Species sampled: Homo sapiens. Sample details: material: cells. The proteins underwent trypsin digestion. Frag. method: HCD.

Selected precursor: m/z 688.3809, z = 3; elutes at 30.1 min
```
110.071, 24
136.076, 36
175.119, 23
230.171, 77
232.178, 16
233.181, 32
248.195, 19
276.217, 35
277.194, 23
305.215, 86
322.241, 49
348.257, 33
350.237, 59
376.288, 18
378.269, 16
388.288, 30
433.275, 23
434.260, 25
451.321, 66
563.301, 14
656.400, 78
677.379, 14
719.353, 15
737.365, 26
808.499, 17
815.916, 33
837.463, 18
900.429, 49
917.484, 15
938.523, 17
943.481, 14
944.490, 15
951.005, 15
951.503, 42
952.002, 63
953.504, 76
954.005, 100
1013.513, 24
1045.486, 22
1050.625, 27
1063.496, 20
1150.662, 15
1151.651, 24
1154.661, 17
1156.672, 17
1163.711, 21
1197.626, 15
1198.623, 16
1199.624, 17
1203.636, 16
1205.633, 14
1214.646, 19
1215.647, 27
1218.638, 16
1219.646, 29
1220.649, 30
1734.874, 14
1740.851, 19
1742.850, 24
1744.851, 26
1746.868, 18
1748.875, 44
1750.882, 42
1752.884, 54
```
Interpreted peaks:
- 451.321: y_1 +K(tmtpro)
- 808.499: y_4 +SNR
- 1050.625: y_6 +LE
- 1163.711: y_7 +I
- 434.260: b_1 +(tmtpro)-E
- 563.301: b_2 +E
- 737.365: b_4 +SS
- 900.429: b_5 +Y
- 1013.513: b_6 +I
- 719.353: b_4-H2O
- 136.076: imm(Y)
- 305.215: whole tag
Assignment: (tmtpro)-EESSYILESNRK(tmtpro)
Match confidence: 0.99
PTMs: a TMTpro tag on the N-terminus and a TMTpro tag on K12 | Elemental formula: C77[13C]14H149N19[15N]4O30 | Calculated monoisotopic mass: 2062.1192 Da | Mass error: +0.8 ppm | Matched intensity: 21% | Backbone bonds with an ion: 7 of 11 | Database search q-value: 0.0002 | Taxon: Homo sapiens | Precursor neutral mass: 2062.121 Da